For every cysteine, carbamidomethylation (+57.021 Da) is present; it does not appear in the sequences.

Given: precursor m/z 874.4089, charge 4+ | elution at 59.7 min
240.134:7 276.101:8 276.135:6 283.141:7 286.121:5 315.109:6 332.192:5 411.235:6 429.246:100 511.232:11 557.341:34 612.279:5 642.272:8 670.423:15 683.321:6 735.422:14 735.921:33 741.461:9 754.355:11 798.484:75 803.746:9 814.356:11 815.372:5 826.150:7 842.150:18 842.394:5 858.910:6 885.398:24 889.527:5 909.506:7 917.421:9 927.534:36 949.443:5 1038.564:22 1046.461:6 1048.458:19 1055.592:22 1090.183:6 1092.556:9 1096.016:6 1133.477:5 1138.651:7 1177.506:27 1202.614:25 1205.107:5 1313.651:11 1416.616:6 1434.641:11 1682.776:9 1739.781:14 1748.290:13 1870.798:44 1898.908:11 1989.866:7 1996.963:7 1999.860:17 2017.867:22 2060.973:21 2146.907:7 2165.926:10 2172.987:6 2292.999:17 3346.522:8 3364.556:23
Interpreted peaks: 332.192 [y3], 429.246 [y4], 557.341 [y5], 670.423 [y6], 741.461 [y7], 798.484 [y8], 927.534 [y9], 1055.592 [y10], 1202.614 [y11], 949.443 [y17^2+], 2060.973 [y18], 286.121 [b3], 642.272 [b6], 814.356 [b8], 885.398 [b9], 1048.458 [b10], 1177.506 [b11], 1434.641 [b13], 1870.798 [b17], 2017.867 [b18], 2292.999 [b20], 411.235 [y4-H2O], 909.506 [y9-H2O], 1038.564 [y10-NH3], 1313.651 [y12-NH3], 1996.963 [y18-CH4SO], 2172.987 [y19-NH3], 3346.522 [y30-NH3], 1416.616 [b13-H2O], 1999.860 [b18-H2O], 2146.907 [b19-H2O], 1989.866 [a18], 276.101 [internal QM[+15.9949]], 276.135 [internal FQ], 283.141 [internal PGQ], 511.232 [internal PGPCV], 612.279 [internal PGPCVT]
Peptide: MPGPCVTAAYEKEYGTDFFQM[+15.9949]QEGAIKPGQK (confident)
Modifications: oxidation on M21; Formula: C154H232N38O49S3; Calculated mass: 3493.5992 Da; Share of listed intensity explained: 72%; Protein match: adenine phosphoribosyltransferase (SMACR_04987, A0A8S8ZF45); Species: Sordaria macrospora; Precursor neutral mass: 3493.606 Da; Order taken from the database: M1-G3, P4-V6, T7-A8, K12-E13, G15-D17, F19-Q20, G29-K31

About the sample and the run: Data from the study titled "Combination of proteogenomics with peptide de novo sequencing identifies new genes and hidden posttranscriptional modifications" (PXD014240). Sample organism: Sordaria macrospora. Digestion: trypsin.